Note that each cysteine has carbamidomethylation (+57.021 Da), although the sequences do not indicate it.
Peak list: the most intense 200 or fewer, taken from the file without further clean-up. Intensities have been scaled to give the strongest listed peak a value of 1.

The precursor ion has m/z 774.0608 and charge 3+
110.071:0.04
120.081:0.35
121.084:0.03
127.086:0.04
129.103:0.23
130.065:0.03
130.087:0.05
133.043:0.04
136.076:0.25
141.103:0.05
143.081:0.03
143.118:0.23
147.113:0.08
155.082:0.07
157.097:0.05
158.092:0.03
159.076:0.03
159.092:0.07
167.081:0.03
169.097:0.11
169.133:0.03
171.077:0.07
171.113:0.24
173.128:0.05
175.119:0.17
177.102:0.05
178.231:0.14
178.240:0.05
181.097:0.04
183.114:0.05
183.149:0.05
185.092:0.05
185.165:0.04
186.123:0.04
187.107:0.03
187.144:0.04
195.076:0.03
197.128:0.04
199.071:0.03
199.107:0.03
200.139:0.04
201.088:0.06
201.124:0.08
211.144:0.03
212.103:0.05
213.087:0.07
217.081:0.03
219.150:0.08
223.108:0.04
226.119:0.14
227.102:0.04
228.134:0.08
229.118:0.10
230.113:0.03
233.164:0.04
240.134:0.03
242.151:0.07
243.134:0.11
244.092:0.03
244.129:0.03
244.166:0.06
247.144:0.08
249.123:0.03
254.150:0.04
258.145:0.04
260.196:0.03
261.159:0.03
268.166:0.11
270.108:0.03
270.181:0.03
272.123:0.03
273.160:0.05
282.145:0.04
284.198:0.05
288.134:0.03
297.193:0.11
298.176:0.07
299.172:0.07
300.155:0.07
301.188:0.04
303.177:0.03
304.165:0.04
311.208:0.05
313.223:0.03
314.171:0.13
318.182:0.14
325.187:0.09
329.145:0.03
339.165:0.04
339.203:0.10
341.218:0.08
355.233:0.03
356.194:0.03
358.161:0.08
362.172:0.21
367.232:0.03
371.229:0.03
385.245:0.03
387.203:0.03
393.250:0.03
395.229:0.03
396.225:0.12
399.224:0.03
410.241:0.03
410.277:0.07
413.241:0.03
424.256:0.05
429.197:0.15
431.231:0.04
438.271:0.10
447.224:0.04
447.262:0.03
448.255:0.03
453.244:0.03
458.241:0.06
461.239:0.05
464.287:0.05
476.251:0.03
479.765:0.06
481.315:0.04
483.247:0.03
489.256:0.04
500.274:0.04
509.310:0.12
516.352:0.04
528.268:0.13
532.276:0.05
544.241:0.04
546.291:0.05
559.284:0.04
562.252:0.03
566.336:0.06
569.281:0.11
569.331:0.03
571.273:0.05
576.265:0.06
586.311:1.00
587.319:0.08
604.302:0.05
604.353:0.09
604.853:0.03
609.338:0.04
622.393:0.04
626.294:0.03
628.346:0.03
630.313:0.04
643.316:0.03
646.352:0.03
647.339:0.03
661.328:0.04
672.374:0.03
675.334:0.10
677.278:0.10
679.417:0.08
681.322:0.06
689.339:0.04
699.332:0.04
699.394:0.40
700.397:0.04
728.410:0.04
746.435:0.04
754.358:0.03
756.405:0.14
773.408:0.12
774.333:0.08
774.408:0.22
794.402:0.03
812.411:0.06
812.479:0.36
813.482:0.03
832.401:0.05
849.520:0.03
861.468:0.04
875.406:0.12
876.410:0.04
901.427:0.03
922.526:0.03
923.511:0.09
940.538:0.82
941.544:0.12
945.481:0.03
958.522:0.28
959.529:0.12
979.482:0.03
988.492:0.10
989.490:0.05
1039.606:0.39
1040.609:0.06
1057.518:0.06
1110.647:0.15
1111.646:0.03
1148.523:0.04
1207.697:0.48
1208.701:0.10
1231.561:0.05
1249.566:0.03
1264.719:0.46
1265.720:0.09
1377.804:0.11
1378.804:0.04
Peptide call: [Carbamyl]-LFTFHADICTLPDTEKQIK
Match confidence: 0.35
Neutral mass: 2319.161 Da
Assigned peaks: 120.081 immonium F, 958.522 y8, 129.103 a1, 429.197 b7-H2O^2+, 875.406 b7, 959.529 y8 13C, 988.492 b8, 147.113 y1, 479.765 y8^2+, 130.087 y1-NH3, 157.097 b1, 1231.561 b10-H2O, 989.490 b8 13C, 110.071 immonium H, 746.435 y6, 133.043 immonium C(cam), 689.339 b5, 516.352 y4, 304.165 b2, 1148.523 b9, 876.410 b7 13C, 861.468 y7, 121.084 immonium F 13C, 387.203 b3-H2O, 260.196 y2, 371.229 y3-NH3, 1249.566 b10

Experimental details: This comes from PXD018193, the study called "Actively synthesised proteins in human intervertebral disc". The sample material stems from Homo sapiens. Enzymatic digestion was performed using trypsin. Fragmentation by HCD; spectra measured on Orbitrap Fusion Lumos.